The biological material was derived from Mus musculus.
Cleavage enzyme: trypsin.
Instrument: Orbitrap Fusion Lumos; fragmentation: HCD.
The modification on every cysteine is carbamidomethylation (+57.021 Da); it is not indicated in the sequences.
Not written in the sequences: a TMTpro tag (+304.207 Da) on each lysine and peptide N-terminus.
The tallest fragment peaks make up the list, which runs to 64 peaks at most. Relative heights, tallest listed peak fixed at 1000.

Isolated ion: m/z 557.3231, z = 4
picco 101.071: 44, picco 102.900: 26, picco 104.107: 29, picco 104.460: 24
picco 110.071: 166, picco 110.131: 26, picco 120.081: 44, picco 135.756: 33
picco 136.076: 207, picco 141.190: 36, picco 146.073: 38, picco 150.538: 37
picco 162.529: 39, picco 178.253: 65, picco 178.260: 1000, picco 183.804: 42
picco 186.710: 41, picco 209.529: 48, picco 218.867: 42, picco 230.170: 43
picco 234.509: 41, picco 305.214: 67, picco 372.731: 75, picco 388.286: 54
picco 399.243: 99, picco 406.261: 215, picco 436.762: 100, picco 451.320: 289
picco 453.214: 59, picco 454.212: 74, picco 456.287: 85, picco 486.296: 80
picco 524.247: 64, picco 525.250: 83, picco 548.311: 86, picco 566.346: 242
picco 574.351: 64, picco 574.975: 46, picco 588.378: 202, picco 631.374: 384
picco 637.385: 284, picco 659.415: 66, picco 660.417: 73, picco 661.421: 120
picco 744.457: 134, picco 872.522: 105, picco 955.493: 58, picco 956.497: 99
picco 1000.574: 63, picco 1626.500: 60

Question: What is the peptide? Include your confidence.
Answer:
1. TPAGLQVLNDYLADK (0.99)

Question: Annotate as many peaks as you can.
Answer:
101.071	immonium Q
136.076	immonium Y
305.214	intact tag
406.261	b1
451.320	y1
566.346	y2
574.351	b3
631.374	b4
637.385	y3
744.457	b5
872.522	b6

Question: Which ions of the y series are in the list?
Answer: y1, y2 and y3.